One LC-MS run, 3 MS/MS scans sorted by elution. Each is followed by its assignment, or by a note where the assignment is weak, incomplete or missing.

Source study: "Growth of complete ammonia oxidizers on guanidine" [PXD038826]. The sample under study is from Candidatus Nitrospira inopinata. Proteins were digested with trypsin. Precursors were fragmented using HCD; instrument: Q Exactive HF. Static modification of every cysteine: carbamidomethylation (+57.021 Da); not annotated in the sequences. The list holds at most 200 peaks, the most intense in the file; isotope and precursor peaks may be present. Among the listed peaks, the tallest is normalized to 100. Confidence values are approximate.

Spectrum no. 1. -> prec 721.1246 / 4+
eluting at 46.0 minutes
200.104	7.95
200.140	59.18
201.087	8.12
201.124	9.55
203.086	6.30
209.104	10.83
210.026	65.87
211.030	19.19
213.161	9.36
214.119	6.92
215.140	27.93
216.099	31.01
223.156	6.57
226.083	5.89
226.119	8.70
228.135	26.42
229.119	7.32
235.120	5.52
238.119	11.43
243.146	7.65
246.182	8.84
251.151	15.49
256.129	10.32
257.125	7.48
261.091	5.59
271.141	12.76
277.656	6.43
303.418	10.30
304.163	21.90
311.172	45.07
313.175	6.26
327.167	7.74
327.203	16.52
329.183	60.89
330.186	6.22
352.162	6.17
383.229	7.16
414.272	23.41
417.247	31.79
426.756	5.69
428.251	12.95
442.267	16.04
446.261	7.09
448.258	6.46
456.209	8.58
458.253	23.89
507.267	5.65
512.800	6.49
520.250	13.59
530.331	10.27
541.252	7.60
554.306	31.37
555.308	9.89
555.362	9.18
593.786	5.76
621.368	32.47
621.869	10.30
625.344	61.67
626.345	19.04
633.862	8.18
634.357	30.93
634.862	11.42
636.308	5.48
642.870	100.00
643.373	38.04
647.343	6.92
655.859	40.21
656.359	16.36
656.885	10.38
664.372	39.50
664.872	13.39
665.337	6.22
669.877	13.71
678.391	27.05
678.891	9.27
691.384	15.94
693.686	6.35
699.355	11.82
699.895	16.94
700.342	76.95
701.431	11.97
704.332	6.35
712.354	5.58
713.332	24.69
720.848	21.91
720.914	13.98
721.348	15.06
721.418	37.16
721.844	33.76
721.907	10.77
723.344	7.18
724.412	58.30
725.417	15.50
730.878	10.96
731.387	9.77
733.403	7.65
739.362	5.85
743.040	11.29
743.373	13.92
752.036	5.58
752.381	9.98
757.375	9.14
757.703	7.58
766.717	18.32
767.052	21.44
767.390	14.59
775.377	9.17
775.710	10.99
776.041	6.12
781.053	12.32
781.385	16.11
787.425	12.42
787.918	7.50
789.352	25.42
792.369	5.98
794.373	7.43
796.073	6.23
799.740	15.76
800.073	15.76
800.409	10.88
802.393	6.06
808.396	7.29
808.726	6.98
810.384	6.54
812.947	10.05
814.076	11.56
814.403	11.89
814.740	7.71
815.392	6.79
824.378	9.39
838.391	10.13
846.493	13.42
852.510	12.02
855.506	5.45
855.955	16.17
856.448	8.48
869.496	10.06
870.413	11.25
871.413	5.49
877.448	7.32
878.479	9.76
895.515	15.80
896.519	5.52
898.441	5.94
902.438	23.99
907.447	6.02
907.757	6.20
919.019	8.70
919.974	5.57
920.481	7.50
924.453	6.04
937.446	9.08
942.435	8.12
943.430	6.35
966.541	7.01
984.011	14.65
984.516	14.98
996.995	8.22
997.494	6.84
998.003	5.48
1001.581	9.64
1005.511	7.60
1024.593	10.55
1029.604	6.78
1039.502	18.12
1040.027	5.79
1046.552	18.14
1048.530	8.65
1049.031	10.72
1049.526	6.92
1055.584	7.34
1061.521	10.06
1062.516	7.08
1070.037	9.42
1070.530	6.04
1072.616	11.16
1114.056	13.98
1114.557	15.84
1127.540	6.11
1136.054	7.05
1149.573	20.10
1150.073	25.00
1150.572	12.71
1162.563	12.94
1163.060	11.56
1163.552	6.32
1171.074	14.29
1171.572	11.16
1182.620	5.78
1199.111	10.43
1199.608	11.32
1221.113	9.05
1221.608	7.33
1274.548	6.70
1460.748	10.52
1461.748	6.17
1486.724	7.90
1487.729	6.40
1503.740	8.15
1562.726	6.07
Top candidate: unassigned

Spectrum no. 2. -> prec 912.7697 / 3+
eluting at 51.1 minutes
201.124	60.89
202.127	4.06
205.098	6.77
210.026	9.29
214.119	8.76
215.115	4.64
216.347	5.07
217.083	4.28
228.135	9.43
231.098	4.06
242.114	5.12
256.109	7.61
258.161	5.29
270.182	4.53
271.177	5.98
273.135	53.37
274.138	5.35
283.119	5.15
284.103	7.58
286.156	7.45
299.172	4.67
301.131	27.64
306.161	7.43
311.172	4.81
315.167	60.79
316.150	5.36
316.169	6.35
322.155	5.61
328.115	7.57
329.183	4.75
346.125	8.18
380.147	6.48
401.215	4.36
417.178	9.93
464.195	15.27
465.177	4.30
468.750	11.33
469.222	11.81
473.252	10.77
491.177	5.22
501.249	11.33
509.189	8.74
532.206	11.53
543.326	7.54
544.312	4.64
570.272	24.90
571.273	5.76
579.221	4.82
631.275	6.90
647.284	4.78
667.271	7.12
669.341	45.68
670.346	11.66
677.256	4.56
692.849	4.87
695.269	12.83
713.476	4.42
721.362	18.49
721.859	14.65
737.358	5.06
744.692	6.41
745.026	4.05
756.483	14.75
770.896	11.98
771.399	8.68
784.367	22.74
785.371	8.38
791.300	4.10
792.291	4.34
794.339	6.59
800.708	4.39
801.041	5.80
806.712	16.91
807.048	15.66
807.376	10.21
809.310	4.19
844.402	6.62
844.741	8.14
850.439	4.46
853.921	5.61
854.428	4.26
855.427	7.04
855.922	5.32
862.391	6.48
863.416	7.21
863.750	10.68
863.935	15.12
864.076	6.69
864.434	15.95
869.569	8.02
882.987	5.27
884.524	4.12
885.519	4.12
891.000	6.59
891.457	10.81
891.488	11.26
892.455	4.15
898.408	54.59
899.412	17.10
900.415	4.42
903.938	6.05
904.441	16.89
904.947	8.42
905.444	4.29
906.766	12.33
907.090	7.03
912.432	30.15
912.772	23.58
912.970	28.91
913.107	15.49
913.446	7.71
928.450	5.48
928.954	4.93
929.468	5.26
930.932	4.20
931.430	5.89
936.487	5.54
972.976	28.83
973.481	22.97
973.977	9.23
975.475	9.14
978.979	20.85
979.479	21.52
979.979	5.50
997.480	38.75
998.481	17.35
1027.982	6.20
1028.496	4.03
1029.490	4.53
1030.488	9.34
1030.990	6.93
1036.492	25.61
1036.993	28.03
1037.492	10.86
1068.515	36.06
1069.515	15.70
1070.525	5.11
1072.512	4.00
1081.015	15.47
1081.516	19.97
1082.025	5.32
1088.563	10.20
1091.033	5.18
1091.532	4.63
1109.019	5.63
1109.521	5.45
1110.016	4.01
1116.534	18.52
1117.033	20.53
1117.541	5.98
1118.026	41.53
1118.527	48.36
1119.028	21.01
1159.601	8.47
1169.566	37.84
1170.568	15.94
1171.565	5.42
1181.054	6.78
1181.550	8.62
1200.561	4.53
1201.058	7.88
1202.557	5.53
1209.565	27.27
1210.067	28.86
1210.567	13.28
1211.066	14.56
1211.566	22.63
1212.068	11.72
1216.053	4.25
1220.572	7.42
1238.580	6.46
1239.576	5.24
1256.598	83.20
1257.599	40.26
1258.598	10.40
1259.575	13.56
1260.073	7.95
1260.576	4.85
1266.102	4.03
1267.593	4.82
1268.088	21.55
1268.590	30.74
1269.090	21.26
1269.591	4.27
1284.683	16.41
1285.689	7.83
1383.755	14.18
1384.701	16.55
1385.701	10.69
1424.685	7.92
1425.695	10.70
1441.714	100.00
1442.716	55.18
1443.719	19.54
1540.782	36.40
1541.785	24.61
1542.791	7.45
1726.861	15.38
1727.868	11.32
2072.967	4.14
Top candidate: TVNWYDTEWVGKSTAVNDVTYMR via the M+1 peak (99%)
Monoisotopic mass: 2734.2697 Da
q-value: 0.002
Fragment annotation: 1441.71 [y13] | 1256.60 [y11] | 201.12 [b2] | 315.17 [b3] | 1442.72 [y13+i] | 898.41 [y7] | 273.14 [internal-NW-CO] | 1118.53 [y19²⁺+i] | 669.34 [y5] | 1118.03 [y19²⁺] | 1257.60 [y11+i] | 997.48 [y8] | 1169.57 [y10] | 1540.78 [y14] | 1068.52 [y9] | 1268.59 [y21²⁺+i] | 912.43 [parent³⁺] | 1036.99 [y18²⁺+i] | 301.13 [internal-NW] | 1036.49 [y18²⁺] | 570.27 [y4] | 1541.79 [y14+i] | 912.77 [parent³⁺+i] | 784.37 [y6] | 1268.09 [y21²⁺] | 979.48 [y17²⁺+i] | 1269.09 [y21²⁺+2i] | 1119.03 [y19²⁺+2i] | 978.98 [y17²⁺] | 1443.72 [y13+2i] | 721.36 [y13²⁺] | 998.48 [y8+i] | 899.41 [y7+i] | 1384.70 [y12] | 864.43 [y15²⁺+i] | 1170.57 [y10+i] | 1069.52 [y9+i] | 913.11 [parent³⁺+2i] | 1726.86 [y15] | 464.20 [internal-NWY] | 863.94 [y15²⁺] | 721.86 [y13²⁺+i] | 1259.58 [y21-NH3²⁺] | 770.90 [y14²⁺] | 469.22 [y3] | 670.35 [y5+i] | 532.21 [internal-DTEW] | 501.25 [b4] | 1727.87 [y15+i] | 1037.49 [y18²⁺+2i] | 473.25 [a4] | 1425.70 [y13-NH3+i] | 1385.70 [y12+i] | 1258.60 [y11+2i] | 417.18 [internal-TEW] | 214.12 [internal-VN] | 509.19 [internal-YDTE] | 771.40 [y14²⁺+i] | 785.37 [y6+i] | 346.13 [internal-DTE] | 1260.07 [y21-NH3²⁺+i] | 1424.69 [y13-NH3] | 913.45 [parent³⁺+3i] | 328.12 [internal-DTE-H2O] | 286.16 [internal-WV] | 1542.79 [y14+2i] | 306.16 [y2] | 855.43 [y15-NH3²⁺] | 380.15 [internal-YDT] | 1238.58 [y11-H2O] | 316.17 [b3+i] | 1027.98 [y18-NH3²⁺] | 571.27 [y4+i] | 1109.02 [y19-H2O²⁺] | 1202.56 [y20-NH3²⁺] | 979.98 [y17²⁺+2i] | 928.45 [y16²⁺] | 1109.52 [y19-H2O²⁺+i] | 1171.57 [y10+2i] | 316.15 [internal-DVT] | 274.14 [internal-NW-CO+i] | 855.92 [y15-NH3²⁺+i] | 258.16 [internal-WV-CO] | 1239.58 [y11-H2O+i] | 1070.53 [y9+2i] | 928.95 [y16²⁺+i] | 692.85 [y12²⁺] | 1260.58 [y21-NH3²⁺+2i] | 579.22 [internal-NWYD] | 647.28 [b5-NH3] | 900.42 [y7+2i] | 465.18 [internal-WYD] | 217.08 [internal-DT] | 1269.59 [y21²⁺+3i] | 231.10 [internal-TE] | 202.13 [b2+i] | 1110.02 [y19-H2O²⁺+2i]

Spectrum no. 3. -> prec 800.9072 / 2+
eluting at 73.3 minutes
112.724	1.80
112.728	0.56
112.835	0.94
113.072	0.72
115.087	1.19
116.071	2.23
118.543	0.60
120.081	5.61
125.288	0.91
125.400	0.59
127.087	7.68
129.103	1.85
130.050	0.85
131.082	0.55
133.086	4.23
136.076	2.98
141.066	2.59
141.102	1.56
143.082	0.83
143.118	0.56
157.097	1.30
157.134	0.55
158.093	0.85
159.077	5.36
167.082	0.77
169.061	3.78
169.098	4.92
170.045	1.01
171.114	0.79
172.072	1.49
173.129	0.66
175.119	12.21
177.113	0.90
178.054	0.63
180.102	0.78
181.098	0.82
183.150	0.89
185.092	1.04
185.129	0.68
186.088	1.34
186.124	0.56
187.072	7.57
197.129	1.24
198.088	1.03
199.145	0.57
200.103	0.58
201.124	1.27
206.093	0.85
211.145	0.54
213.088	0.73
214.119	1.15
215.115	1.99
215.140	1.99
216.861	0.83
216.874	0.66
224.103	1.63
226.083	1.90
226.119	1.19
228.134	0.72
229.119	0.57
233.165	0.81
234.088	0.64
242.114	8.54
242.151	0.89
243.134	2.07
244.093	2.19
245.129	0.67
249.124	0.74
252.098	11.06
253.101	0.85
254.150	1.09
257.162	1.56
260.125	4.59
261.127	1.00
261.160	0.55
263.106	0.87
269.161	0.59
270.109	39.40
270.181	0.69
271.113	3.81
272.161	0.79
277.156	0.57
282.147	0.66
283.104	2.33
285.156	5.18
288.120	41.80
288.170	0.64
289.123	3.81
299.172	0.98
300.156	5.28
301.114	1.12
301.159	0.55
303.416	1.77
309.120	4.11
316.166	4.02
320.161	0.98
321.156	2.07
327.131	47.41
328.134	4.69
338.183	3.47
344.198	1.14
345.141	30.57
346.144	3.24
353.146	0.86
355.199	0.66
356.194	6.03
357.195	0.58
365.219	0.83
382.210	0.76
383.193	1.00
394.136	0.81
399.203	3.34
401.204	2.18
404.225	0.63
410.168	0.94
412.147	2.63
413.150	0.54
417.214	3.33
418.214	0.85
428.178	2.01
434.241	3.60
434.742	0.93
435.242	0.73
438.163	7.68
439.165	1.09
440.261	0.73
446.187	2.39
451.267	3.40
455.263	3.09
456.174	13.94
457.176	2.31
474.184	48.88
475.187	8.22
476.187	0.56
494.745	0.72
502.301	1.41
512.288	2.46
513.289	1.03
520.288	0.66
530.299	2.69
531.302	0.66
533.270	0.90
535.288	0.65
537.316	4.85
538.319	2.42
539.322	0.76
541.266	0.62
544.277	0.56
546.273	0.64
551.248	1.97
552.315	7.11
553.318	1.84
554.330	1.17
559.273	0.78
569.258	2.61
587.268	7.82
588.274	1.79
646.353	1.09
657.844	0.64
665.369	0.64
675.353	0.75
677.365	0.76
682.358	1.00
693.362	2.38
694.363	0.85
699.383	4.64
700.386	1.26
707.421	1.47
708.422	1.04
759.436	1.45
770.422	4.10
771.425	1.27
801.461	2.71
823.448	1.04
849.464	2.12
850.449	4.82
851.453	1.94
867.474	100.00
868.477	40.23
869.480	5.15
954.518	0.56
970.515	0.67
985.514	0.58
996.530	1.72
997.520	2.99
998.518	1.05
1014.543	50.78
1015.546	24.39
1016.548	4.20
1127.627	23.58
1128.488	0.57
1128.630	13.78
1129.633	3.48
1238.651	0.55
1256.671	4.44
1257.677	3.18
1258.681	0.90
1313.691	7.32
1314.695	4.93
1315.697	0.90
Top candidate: (fo)-GTTGELFPAFTLYR (90%)
Monoisotopic mass: 1599.7933 Da
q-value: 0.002
Fragment annotation: 867.47 [y7] | 1014.54 [y8] | 474.18 [b5] | 327.13 [b4-H2O] | 288.12 [b3] | 868.48 [y7+i] | 270.11 [b3-H2O] | 345.14 [b4] | 1015.55 [y8+i] | 1127.63 [y9] | 456.17 [b5-H2O] | 1128.63 [y9+i] | 175.12 [y1] | 475.19 [b5+i] | 587.27 [b6] | 187.07 [b2] | 1313.69 [y11] | 552.32 [y4] | 120.08 [Imm-F] | 159.08 [a2] | 300.16 [internal-GEL] | 869.48 [y7+2i] | 1314.70 [y11+i] | 169.10 [internal-PA] | 850.45 [y7-NH3] | 328.13 [b4-H2O+i] | 699.38 [y5] | 260.13 [a3] | 1256.67 [y10] | 1016.55 [y8+2i] | 770.42 [y6] | 316.17 [internal-FPA] | 271.11 [b3-H2O+i] | 289.12 [b3+i] | 169.06 [b2-H2O] | 434.24 [y7²⁺] | 1129.63 [y9+2i] | 338.18 [y2] | 451.27 [y3] | 417.21 [internal-PAFT] | 346.14 [b4+i] | 1257.68 [y10+i] | 997.52 [y8-NH3] | 136.08 [Imm-Y] | 530.30 [internal-PAFTL] | 569.26 [b6-H2O] | 446.19 [a5] | 693.36 [internal-PAFTLY] | 457.18 [b5-H2O+i] | 401.20 [internal-TGEL] | 849.46 [y7-H2O] | 243.13 [internal-EL] | 321.16 [y2-NH3] | 215.14 [internal-TL] | 851.45 [y7-NH3+i] | 553.32 [y4+i] | 588.27 [b6+i] | 996.53 [y8-H2O] | 141.10 [internal-PA-CO] | 771.43 [y6+i] | 700.39 [y5+i] | 197.13 [internal-TL-H2O] | 998.52 [y8-NH3+i] | 261.13 [a3+i] | 682.36 [y5-NH3] | 320.16 [internal-AFT] | 434.74 [y7²⁺+i] | 1258.68 [y10+2i] | 1315.70 [y11+2i] | 158.09 [y1-NH3] | 418.21 [internal-PAFT+i] | 694.36 [internal-PAFTLY+i] | 233.17 [internal-LF-CO] | 559.27 [a6] | 249.12 [internal-FT] | 435.24 [y7²⁺+2i] | 245.13 [internal-FP] | 282.15 [internal-GEL-H2O] | 531.30 [internal-PAFTL+i] | 535.29 [y4-NH3] | 277.16 [internal-LY] | 476.19 [b5+2i] | 301.16 [internal-GEL+i] | 261.16 [internal-LF] | 1238.65 [y10-H2O]